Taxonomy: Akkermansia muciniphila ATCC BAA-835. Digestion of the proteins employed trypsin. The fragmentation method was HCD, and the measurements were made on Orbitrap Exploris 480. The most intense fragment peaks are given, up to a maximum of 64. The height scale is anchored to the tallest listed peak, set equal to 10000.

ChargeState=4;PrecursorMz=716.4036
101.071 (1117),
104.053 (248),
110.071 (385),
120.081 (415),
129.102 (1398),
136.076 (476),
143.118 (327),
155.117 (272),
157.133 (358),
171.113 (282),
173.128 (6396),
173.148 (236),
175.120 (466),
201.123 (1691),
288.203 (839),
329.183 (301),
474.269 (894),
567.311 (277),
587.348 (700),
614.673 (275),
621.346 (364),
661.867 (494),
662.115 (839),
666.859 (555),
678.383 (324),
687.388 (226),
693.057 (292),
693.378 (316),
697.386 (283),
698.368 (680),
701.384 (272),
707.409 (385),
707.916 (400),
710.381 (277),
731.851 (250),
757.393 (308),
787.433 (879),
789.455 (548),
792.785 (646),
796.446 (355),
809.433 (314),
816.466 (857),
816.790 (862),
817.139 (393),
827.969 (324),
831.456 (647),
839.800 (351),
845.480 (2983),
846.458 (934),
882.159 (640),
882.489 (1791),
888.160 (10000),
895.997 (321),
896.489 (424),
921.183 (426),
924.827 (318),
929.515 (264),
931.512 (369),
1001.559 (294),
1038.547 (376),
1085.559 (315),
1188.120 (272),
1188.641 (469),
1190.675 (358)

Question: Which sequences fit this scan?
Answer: TVQSALTIREADRIVHALTAELGELR
Confidence: firm
Alternative assignments: none

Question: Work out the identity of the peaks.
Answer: 175.120 [y1+], 288.203 [y2+], 474.269 [y4+], 587.348 [y5+], 787.433 [y7+], 1001.559 [y9+], 789.455 [y14++], 882.489 [y16++], 792.785 [y21+++], 816.466 [y22+++], 845.480 [y23+++], 888.160 [y24+++], 921.183 [y25+++], 201.123 [b2+], 329.183 [b3+], 701.384 [b7+], 895.997 [b16++], 931.512 [b17++], 621.346 [b17+++], 796.446 [b8-H2O+], 173.128 [a2+], 143.118 [internal LG-CO], 171.113 [internal LG], 101.071 [immonium Q], 110.071 [immonium H]

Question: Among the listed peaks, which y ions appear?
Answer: y1, y2, y4, y5, y7, y9, y14, y16, y21, y22, y23, y24 and y25.

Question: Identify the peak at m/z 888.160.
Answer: The peak at m/z 888.160 belongs to y24+++, i.e. the last 24 residues (QSALTIREADRIVHALTAELGELR), charge 3+.

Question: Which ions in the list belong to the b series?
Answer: b2, b3, b7, b16 and b17.

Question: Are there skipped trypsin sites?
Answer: Missed after R9 and R13; count 2.